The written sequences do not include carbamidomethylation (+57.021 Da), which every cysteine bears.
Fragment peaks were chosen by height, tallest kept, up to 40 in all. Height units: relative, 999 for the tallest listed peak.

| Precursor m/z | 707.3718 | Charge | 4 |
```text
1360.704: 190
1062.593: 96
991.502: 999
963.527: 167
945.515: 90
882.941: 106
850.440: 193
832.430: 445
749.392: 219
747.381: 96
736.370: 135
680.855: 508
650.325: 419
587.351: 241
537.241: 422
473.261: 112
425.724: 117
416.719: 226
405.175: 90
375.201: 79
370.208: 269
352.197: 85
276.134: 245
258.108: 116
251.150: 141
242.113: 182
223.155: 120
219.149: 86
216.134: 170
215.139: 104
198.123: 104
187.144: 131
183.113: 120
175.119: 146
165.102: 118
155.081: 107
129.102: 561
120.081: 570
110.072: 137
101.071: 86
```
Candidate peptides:
- HIGNDIVTIVFQEPGSKPFCPTTIR, 0.99
Formula: C127H200N34O37S | Theoretical neutral mass: 2825.4534 Da | Intensity explained: 89% | Source protein: Signal-induced proliferation-associated protein 1 (SIPA1, Q96FS4) | Location: 427-451 | Species: Homo sapiens | Neutral mass: 2825.458 Da
Ion assignments:
m/z 175.119: y1
m/z 587.351: y5
m/z 747.381: y6
m/z 991.502: y8
m/z 1360.704: y12
m/z 680.855: y12(2+)
m/z 882.941: y15(2+)
m/z 251.150: b2
m/z 537.241: b5
m/z 650.325: b6
m/z 749.392: b7
m/z 375.201: b7(2+)
m/z 850.440: b8
m/z 425.724: b8(2+)
m/z 963.527: b9
m/z 1062.593: b10
m/z 736.370: y13-18(2+)
m/z 832.430: b8-18
m/z 416.719: b8-18(2+)
m/z 945.515: b9-18
m/z 473.261: b9-18(2+)
m/z 223.155: a2
m/z 155.081: PG internal
m/z 187.144: TI-28 internal
m/z 198.123: SK-18 internal
m/z 215.139: TI internal
m/z 216.134: SK internal
m/z 242.113: PGS internal
m/z 258.108: QE internal
m/z 276.134: FQ internal
m/z 370.208: PGSK internal
m/z 405.175: FQE internal
m/z 101.071: imm. Q
m/z 110.072: imm. H
m/z 120.081: imm. F

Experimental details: Species: Homo sapiens. Sample conditions: material: peripheral blood mononuclear cells; treatment: inflammatory stimulation; extract: nuclear proteins; method: Q Exactive LC-MS/MS. Proteins were cut into peptides with trypsin. The technique used to fragment the peptides was HCD.